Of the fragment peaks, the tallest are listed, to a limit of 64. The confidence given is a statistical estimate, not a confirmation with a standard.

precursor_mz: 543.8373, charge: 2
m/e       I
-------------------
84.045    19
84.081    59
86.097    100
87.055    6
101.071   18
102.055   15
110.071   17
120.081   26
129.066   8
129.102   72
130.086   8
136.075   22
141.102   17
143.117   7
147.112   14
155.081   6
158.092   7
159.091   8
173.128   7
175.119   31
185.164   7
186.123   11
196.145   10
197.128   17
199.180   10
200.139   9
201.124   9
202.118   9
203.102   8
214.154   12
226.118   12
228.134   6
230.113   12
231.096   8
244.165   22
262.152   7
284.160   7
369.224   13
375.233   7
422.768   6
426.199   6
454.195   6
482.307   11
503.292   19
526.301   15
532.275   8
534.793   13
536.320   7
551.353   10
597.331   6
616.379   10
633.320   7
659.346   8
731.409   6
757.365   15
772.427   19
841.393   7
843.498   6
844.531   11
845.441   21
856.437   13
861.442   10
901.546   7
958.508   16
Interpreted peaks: 147.112 y1+ +K; 244.165 y2+ +P; 551.353 y5+ +PPL; 844.531 y8+ +PPV; 422.768 y8++; 901.546 y9+ +G; 536.320 b5+; 843.498 b8+ +PPL; 129.102 y1-H2O+; 130.086 y1-NH3+; 226.118 b2-NH3+; 84.081 immonium K-NH3; 86.097 immonium L/I
Assignment: K[Carbamidomethyl]GPPVPPLPK
Match probability: 65%
Could also be: [Carbamidomethyl]-KGPPVPPLPK, probability 25%
The doubt is over which residue is modified.
Source protein: Amphiphysin (AMPH, P49418)
Location: 299-308
Species: Homo sapiens
Precursor neutral mass: 1085.660 Da

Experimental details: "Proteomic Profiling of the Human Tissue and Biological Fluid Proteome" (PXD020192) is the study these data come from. Organism of origin: Homo sapiens. Sample details: material: frontal cortex; clinical group: normal. The peptides result from digestion with trypsin. Measured on Q Exactive HF (HCD).